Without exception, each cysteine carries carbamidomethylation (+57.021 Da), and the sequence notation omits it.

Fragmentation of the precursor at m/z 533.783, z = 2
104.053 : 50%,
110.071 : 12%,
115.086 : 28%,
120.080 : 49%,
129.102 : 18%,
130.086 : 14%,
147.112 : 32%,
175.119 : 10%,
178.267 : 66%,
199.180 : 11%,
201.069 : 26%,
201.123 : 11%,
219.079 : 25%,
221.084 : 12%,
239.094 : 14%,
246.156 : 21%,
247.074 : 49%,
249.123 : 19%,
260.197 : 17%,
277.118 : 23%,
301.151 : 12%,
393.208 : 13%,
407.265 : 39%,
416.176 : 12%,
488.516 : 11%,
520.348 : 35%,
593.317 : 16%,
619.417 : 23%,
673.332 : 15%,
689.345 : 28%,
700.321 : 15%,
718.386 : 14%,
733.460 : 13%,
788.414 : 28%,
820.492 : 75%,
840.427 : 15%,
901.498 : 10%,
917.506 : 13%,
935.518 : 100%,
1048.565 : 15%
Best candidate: MDSNVLFLK, near certain
Elemental formula: C48H79N11O14S
Theoretical neutral mass: 1065.5529 Da
Explained intensity: 57%
Backbone bonds with an ion: 8 of 8
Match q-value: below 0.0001
Protein: Sulfotransferase (SULT4A1, A0A2I3LX39)
Residues: 177-185
Neutral mass: 1065.551 Da
Fragment annotation: y8 at 935.518; y7 at 820.492; immonium M at 104.053; b2 at 247.074; immonium F at 120.080; y3 at 407.265; y4 at 520.348; y1 at 147.112; a2 at 219.079; y5 at 619.417; y1-H2O at 129.102; y2 at 260.197; y1-NH3 at 130.086; y8-H2O at 917.506; y6 at 733.460; int. SNV at 301.151; int. DSNV at 416.176

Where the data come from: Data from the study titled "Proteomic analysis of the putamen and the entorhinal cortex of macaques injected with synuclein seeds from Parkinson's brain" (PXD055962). Sample conditions: organism: Papio (baboon). Proteolytic enzyme: trypsin. Fragment spectra were generated by HCD and measured on Orbitrap Fusion Lumos.